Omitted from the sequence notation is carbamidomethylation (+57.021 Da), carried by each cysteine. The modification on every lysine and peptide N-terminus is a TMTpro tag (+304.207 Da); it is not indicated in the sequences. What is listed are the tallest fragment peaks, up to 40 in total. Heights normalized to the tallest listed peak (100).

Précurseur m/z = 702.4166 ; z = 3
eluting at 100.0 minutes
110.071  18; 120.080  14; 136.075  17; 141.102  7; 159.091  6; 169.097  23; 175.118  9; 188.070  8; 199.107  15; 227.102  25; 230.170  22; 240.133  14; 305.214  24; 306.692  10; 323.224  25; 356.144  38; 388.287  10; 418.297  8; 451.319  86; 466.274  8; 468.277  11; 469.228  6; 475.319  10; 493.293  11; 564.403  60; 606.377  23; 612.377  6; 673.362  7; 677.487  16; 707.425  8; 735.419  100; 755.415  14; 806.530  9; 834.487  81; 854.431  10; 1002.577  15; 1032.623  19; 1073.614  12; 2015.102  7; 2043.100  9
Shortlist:
- STIEVPAAPEEILK 99%
PTMs: only the fixed ones; Formula: C83[13C]14H163N17[15N]4O29; Error: +0.1 ppm; Source protein: Rho GTPase-activating protein 7 (Dlc1, Q9R0Z9); Protein positions: 934-947; Organism: Mus musculus; Neutral mass: 2104.228 Da
Fragment assignments: {"141.102": "PA-CO internal", "169.097": "PA internal", "199.107": "PE-CO internal", "227.102": "PE internal", "240.133": "PAA internal", "305.214": "intact tag", "356.144": "PEE internal", "451.319": "y1", "469.228": "PEEI internal", "493.293": "b2", "564.403": "y2", "606.377": "b3", "677.487": "y3", "707.425": "a4", "735.419": "b4", "806.530": "y4", "834.487": "b5", "1002.577": "b7", "1032.623": "y6", "1073.614": "b8"}

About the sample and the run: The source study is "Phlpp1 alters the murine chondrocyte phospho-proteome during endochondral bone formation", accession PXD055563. The sample derives from Mus musculus. Sample conditions: material: chondrocytes; extract: total protein (unenriched); fraction: 12. The digest was prepared with trypsin. MS instrument: Orbitrap Fusion Lumos.